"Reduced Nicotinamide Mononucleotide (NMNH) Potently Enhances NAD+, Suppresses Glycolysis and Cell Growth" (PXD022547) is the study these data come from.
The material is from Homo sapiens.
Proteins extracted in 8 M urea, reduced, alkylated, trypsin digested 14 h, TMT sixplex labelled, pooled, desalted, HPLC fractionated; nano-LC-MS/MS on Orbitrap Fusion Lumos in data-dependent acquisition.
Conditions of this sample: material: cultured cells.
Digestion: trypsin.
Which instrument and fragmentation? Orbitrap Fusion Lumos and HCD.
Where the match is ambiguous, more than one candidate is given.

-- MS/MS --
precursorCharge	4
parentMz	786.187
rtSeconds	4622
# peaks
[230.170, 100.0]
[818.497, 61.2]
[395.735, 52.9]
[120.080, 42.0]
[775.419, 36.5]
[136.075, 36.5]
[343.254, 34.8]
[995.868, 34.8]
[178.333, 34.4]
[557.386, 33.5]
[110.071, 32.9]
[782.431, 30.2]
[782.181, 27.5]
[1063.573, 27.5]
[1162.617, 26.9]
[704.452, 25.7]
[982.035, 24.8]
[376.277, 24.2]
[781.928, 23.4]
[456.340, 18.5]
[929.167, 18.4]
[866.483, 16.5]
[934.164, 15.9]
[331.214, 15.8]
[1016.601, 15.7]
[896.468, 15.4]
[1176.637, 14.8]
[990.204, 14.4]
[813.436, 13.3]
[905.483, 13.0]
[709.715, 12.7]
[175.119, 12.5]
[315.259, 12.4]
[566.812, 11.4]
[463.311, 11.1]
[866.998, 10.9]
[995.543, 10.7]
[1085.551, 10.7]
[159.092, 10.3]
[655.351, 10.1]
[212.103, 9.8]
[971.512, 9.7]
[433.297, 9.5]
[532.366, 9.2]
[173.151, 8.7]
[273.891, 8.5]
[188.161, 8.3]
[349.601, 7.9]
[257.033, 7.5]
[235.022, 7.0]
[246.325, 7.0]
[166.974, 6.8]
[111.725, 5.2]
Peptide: [+229.1629]-LLTFNPTYC[+57.0215]ALK[+229.1629]ELNDEERK[+229.1629]
ID confidence: confident, 99%
PTMs: a TMT 6/10/11-plex tag on the N-terminus, carbamidomethylation on C9, a TMT 6/10/11-plex tag on K12 and a TMT 6/10/11-plex tag on K20
Formula: C132[13C]12H232N31[15N]3O41S
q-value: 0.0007
Precursor neutral mass: 3140.719 Da
Residues the ladder does not order: P6-T7, C9-E13, L14-N15, E18-R19
Assignments: 376.277 is y1, 331.214 is y3^2+, 395.735 is y4^2+, 905.483 is y5, 566.812 is y7^2+, 982.035 is y12^2+, 1063.573 is y13^2+, 1162.617 is y15^2+, 775.419 is y15^3+, 813.436 is y16^3+, 343.254 is b1, 456.340 is b2, 557.386 is b3, 704.452 is b4, 818.497 is b5, 1016.601 is b7, 1176.637 is b16^2+, 315.259 is a1, 781.928 is precursor-17^4+, 212.103 is int NP, 120.080 is Imm-F, 136.075 is Imm-Y, 230.170 is tag ion, 782.181 is precursor-17^4+ isotope, 782.431 is precursor-17^4+ 2nd isotope